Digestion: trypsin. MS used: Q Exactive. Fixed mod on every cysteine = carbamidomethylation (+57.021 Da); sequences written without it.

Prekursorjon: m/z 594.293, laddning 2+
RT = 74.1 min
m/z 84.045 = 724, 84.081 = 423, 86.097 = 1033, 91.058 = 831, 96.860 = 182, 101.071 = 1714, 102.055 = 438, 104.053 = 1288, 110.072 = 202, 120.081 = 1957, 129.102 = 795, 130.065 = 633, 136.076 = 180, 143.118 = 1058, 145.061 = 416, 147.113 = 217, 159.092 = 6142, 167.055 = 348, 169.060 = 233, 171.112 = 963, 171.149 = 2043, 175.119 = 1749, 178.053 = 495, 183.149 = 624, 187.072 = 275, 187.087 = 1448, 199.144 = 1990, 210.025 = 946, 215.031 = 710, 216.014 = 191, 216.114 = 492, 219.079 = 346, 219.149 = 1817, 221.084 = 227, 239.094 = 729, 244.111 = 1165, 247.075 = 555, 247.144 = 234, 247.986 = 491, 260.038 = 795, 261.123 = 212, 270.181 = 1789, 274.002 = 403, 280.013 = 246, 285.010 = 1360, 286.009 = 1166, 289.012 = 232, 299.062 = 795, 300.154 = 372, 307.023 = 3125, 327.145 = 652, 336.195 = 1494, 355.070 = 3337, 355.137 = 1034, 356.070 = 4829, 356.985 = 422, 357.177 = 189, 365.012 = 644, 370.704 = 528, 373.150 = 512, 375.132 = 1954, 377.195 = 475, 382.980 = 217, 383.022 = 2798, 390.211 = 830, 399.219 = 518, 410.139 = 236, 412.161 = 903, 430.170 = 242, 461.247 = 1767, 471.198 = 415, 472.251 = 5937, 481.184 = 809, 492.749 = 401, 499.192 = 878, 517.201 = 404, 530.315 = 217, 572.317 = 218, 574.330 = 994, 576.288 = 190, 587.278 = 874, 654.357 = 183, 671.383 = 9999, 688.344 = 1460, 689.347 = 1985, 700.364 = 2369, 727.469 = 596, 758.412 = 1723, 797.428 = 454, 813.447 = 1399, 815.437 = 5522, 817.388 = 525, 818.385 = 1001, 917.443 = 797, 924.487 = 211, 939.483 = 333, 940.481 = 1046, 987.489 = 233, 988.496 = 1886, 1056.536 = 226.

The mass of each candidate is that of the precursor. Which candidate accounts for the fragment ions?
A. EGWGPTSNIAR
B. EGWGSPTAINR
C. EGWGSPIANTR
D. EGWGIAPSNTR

C; EGWGSPIANTR. b and y ions matched: 6 for A, 10 for B, 12 for C and 7 for D.

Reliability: 99%
Fragment matches: 84.045 [immonium E-H2O], 86.097 [immonium L/I], 102.055 [a1], 159.092 [immonium W], 169.060 [b2-H2O], 175.119 [y1], 187.072 [b2], 336.195 [y6++], 355.137 [b3-H2O], 370.704 [y7-H2O++], 373.150 [b3], 390.211 [y3], 399.219 [y8-H2O++], 412.161 [b4-H2O], 430.170 [b4], 461.247 [y4], 492.749 [y9-NH3++], 499.192 [b5-H2O], 517.201 [b5], 574.330 [y5], 654.357 [y6-NH3], 671.383 [y6], 758.412 [y7], 797.428 [y8-H2O], 815.437 [y8]
Probable second peptide in the scan: VVAVEPVDAMR, charge 2, m/z 593.32; its peaks: 199.144 [b2], 270.181 [b3], 377.195 [y3], 688.344 [y6], 817.388 [y7], 987.489 [y9]